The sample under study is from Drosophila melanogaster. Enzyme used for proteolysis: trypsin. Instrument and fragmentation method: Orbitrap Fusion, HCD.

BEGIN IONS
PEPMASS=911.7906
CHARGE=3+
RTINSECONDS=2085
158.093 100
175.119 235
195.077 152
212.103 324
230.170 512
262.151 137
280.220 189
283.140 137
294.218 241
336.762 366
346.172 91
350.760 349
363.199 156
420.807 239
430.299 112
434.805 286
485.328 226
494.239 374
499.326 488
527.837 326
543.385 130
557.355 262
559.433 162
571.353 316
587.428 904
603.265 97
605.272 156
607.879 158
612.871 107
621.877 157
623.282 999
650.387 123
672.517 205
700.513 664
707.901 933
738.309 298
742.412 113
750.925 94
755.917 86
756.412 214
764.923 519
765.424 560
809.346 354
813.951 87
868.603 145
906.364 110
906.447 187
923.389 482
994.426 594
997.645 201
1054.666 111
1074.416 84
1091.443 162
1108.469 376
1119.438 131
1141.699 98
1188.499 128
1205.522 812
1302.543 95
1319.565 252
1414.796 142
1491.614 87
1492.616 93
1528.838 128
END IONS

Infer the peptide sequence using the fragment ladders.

Precursor m/z = 911.7906, charge = 3+, neutral mass = 2732.350 Da.

The y-ion series, read from the C-terminus, with a start of 19.018 (water plus a proton):
y1 175.119: +156.101 = R
y2 262.151: +87.032 = S
y3 363.199: +101.048 = T
y4 494.239: +131.040 = M
y5 623.282: +129.043 = E
y6 738.309: +115.027 = D
y7 809.346: +71.037 = A
y8 923.389: +114.043 = N
y9 994.426: +71.037 = A
y10 1108.469: +114.043 = N
y11 1205.522: +97.053 = P
y12 1319.565: +114.043 = N
y14 1491.614: +172.049 = a gap, perhaps D + G
Gap from the last y ion to MH+: 1241.74 = a gap, left open

b ions, from the N-terminus, starting at a proton (1.007):
b1 587.428: +586.421 = K(+229.16) with the terminal +229.16
b2 700.513: +113.085 = L/I
b4 868.603: +168.090 = a gap, perhaps A + P
b5 997.645: +129.042 = E
b6 1054.666: +57.021 = G
b7 1141.699: +87.033 = S
b ion 1414.796: +273.097 = a gap, perhaps S + W
b ion 1528.838: +114.042 = N

Between the cleavages of b 1141.699 and y 1491.614, by the precursor mass: 101.05 = T

These singly charged ions give only part of the sequence: (tmt)-K(tmt)L<gap 168.090>EGST<gap 172.049>NPNANADEMTSR. Each L may be isoleucine.

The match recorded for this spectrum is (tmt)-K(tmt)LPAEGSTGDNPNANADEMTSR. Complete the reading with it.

PA weighs 168.090, for the gap of 168.090.
GD weighs 172.048, for the gap of 172.049.
The whole peptide comes to 2732.344 Da, against 2732.350 measured.

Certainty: confident
Annotated peaks: 623.282 (y5), 707.901 (b10^2+), 587.428 (b1), 1205.522 (y11), 700.513 (b2), 994.426 (y9), 765.424 (b11^2+ M+1), 764.923 (b11^2+), 230.170 (intact tag), 499.326 (b5^2+), 923.389 (y8), 1108.469 (y10), 494.239 (y4), 809.346 (y7), 350.760 (b2^2+), 527.837 (b6^2+), 212.103 (int. NP), 571.353 (b7^2+), 738.309 (y6), 434.805 (b4^2+), 1319.565 (y12), 294.218 (b1^2+), 175.119 (y1), 756.412 (b11-NH3^2+), 672.517 (a2), 997.645 (b5), 1091.443 (y10-NH3), 559.433 (a1), 621.877 (b8^2+), 605.272 (y5-H2O), 363.199 (y3), 868.603 (b4), 1414.796 (b10), 262.151 (y2), 283.140 (int. PNA), 1188.499 (y11-NH3), 1528.838 (b11), 650.387 (b9^2+), 1054.666 (b6), 906.364 (y8-NH3), 612.871 (b8-H2O^2+), 158.093 (y1-NH3), 1141.699 (b7), 603.265 (y11^2+), 1302.543 (y12-NH3), 1492.616 (y14 M+1), 346.172 (y3-NH3), 1491.614 (y14), 755.917 (b11-H2O^2+)